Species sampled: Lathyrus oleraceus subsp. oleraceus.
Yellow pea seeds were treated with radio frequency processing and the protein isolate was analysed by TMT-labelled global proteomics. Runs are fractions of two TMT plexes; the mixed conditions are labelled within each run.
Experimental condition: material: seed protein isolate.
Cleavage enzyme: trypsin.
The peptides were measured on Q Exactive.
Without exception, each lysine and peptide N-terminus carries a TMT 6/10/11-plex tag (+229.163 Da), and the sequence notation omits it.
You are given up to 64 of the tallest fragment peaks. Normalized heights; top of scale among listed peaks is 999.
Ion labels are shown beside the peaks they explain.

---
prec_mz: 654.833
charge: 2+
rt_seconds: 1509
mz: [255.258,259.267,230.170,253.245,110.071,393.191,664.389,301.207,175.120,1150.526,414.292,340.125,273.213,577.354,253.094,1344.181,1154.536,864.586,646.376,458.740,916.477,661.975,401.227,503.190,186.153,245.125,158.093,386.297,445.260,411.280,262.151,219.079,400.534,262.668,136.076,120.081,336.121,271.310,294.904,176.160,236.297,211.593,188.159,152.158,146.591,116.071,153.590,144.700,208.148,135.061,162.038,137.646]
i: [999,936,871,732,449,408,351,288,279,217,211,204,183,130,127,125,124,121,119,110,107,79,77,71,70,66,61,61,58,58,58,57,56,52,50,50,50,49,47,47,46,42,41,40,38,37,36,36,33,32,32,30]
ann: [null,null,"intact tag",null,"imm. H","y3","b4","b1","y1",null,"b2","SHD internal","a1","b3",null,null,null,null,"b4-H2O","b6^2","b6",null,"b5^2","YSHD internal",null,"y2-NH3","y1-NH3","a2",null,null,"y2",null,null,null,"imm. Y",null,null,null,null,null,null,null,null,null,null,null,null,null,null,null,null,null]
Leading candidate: ALYSHDMSR
Certainty: very strong
Mods: only the fixed ones | Share of listed intensity explained: 48% | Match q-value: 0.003 | Source protein: Oil body-associated protein 2A (KIW84_015179, A0A9D5BQ22) | Protein's organism: Pisum sativum | Peptide ends: one end was not made by the enzyme